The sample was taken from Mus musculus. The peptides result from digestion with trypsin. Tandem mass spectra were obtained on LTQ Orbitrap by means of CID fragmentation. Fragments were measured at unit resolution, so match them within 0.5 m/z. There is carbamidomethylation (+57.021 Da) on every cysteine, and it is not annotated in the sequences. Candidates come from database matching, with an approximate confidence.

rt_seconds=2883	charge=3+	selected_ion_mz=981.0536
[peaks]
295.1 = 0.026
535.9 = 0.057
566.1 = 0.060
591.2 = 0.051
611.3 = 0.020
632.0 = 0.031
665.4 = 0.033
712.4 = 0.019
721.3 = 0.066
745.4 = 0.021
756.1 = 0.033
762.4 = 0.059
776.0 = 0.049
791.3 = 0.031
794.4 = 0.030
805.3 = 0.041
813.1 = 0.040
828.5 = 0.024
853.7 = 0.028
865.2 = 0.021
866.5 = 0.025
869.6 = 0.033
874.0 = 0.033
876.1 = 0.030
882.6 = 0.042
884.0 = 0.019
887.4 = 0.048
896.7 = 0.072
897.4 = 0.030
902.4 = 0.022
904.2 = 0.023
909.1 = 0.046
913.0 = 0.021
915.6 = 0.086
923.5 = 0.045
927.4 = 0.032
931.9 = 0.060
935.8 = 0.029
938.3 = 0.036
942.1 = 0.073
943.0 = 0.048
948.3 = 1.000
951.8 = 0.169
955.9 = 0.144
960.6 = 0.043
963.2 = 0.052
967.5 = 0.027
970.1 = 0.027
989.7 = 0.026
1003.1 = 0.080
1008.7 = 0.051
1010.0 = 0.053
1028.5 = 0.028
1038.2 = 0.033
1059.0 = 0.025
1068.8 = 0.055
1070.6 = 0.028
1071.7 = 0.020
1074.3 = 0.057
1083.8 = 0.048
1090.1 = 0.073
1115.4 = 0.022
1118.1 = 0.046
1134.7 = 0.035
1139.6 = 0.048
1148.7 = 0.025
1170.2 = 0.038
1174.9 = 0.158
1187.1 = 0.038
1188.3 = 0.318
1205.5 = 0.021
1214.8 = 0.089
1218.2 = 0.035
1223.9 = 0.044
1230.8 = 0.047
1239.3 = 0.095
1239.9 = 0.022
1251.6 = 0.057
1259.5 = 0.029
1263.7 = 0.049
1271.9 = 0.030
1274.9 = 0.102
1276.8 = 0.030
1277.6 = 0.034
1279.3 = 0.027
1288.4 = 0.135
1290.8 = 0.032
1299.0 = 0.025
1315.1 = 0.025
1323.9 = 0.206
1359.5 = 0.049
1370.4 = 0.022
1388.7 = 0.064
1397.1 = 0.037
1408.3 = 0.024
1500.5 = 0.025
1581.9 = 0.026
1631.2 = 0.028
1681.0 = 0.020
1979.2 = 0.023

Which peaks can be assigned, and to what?
y2 at 295.1; y5 at 566.1; y6 at 665.4; y7 at 794.4; y8 at 923.5; y13 at 1500.5; b6 at 745.4; b9 at 1070.6; b12(2+) at 721.3; b17(2+) at 1010.0; b20(2+) at 1188.3; b22(2+) at 1288.4; b23(2+) at 1323.9; b13-98(2+) at 756.1; b21-98(2+) at 1174.9; b21-18(2+) at 1214.8; b22-98(2+) at 1239.3; b23-98(2+) at 1274.9; p-98(3+) at 948.3; b9 13C at 1071.7

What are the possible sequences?
* SCLLDREPVEELS(ph)DS(ph)AGEEVAEAM(ox)E, 98%

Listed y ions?
y2, y5, y6, y7, y8 and y13.

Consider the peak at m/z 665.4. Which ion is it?
The signal at m/z 665.4 is annotated y6: the last 6 residues (VAEAME), charge 1+.